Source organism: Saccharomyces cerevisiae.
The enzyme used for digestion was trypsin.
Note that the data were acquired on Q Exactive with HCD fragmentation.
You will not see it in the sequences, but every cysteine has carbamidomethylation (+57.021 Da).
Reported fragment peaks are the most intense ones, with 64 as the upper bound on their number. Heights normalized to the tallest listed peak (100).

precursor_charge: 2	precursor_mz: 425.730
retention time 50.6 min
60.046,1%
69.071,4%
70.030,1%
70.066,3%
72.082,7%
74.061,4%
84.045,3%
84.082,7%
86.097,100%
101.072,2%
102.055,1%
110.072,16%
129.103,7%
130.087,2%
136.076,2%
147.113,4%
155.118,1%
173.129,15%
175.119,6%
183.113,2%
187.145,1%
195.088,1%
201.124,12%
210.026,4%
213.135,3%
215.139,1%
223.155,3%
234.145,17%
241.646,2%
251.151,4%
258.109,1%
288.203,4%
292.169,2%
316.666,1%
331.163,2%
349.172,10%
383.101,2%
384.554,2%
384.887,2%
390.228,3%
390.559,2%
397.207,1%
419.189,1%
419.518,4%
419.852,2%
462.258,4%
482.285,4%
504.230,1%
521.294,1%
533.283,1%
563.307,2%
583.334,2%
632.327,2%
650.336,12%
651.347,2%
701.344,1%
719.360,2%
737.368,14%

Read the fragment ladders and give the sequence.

Given a precursor m/z of 425.730 and a charge of 2+, the neutral mass equals 849.445 Da.

Take water plus a proton (19.018) as the start and read the y series from the C-terminus:
y1 147.113: +128.095 = K
y2 234.145: +87.032 = S
y3 349.172: +115.027 = a mass that would fit D
y4 462.258: +113.086 = L/I
y5 563.307: +101.049 = T
y6 650.336: +87.029 = S
y7 737.368: +87.032 = S
Step from the final y ion to the whole peptide (MH+): 113.08 = L/I

Putting the steps together: LSSTL(115.027 Da)SK. This is not a full sequence. I and L are not distinguished.

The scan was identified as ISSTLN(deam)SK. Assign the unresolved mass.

N(deam) accounts for the 115.027 gap (calc. 115.027).
Peptide mass: 849.444 Da (calculated).

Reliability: 99%
Explained peaks: y(1) 147.113; y(2) 234.145; y(3) 349.172; y(4) 462.258; y(5) 563.307; y(6) 650.336; y(7) 737.368; b(2) 201.124; y(1)-H2O 129.103; y(1)-NH3 130.087; y(3)-H2O 331.163; y(6)-H2O 632.327; y(6)-H2O++ 316.666; y(7)-H2O 719.360; b(2)-H2O 183.113; a(2) 173.129; internal-TL-CO 187.145; internal-TL 215.139; immonium S 60.046; immonium T 74.061; immonium K-NH3 84.082; immonium L/I 86.097